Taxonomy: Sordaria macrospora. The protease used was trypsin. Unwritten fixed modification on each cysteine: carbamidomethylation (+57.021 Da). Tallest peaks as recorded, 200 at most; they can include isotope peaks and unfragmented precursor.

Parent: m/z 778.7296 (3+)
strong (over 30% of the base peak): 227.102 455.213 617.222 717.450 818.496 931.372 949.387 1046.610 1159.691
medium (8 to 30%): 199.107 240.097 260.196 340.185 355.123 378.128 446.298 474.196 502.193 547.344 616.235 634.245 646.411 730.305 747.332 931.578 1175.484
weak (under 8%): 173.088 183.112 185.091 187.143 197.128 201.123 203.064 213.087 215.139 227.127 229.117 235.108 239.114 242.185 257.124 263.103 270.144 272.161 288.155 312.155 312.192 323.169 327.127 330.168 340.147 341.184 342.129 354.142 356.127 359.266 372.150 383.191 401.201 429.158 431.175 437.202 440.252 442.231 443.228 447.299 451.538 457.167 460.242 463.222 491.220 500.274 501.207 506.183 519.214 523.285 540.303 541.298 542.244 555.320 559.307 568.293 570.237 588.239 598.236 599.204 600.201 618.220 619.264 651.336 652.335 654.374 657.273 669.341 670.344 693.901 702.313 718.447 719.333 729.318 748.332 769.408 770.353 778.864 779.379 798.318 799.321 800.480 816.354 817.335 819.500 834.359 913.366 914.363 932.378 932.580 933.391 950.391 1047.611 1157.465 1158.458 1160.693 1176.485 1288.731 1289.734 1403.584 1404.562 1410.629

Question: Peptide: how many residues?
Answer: The peptide has 21 residues.

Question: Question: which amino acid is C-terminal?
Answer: Lysine, written K.

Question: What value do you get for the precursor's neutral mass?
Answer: A neutral mass of 2333.167 Da follows from (m/z − 1.00728) × 3.

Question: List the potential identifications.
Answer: QQDFDISDPEIDITAVTSVLK
Confidence: 99%

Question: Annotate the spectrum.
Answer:
260.196	y2
359.266	y3
446.298	y4
547.344	y5
646.411	y6
717.450	y7
818.496	y8
931.578	y9
1046.610	y10
1159.691	y11
1288.731	y12
257.124	b2
372.150	b3
519.214	b4
634.245	b5
747.332	b6
834.359	b7
949.387	b8
1175.484	b10
1403.584	b12
242.185	y2-H2O
215.139	y4-NH3²⁺
800.480	y8-H2O
239.114	b2-H2O
240.097	b2-NH3
354.142	b3-H2O
355.123	b3-NH3
501.207	b4-H2O
502.193	b4-NH3
616.235	b5-H2O
617.222	b5-NH3
729.318	b6-H2O
730.305	b6-NH3
816.354	b7-H2O
817.335	b7-NH3
931.372	b8-H2O
1157.465	b10-H2O
719.333	a6
183.112	internal-IS-H2O
185.091	internal-DP-CO
199.107	internal-PE-CO
201.123	internal-IS
203.064	internal-SD
213.087	internal-DP
227.102	internal-PE
229.117	internal-DI
235.108	internal-DF-CO
263.103	internal-DF
270.144	internal-VTS-H2O
272.161	internal-TAV
288.155	internal-VTS
312.155	internal-DIT-H2O
330.168	internal-DIT
340.185	internal-PEI
342.129	internal-DPE
378.128	internal-DFD
401.201	internal-DITA
429.158	internal-SDPE
431.175	internal-DISD
455.213	internal-DPEI
568.293	internal-PEIDI
669.341	internal-PEIDIT
356.127	b3-NH3 isotope
447.299	y4 isotope
618.220	b5-NH3 isotope
670.344	internal-PEIDIT isotope
718.447	y7 isotope
748.332	b6 isotope
819.500	y8 isotope
932.378	b8-H2O isotope
932.580	y9 isotope
950.391	b8 isotope
1047.611	y10 isotope
1158.458	b10-H2O isotope
1160.693	y11 isotope
1176.485	b10 isotope
1289.734	y12 isotope

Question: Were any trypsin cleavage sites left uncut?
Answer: There are none.

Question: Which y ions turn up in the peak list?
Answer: y2, y3, y4, y5, y6, y7, y8, y9, y10, y11 and y12.

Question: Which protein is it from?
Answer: RhoGAP group protein (SMACR_00863, A0A8S9A0X1), residues 1030 to 1050.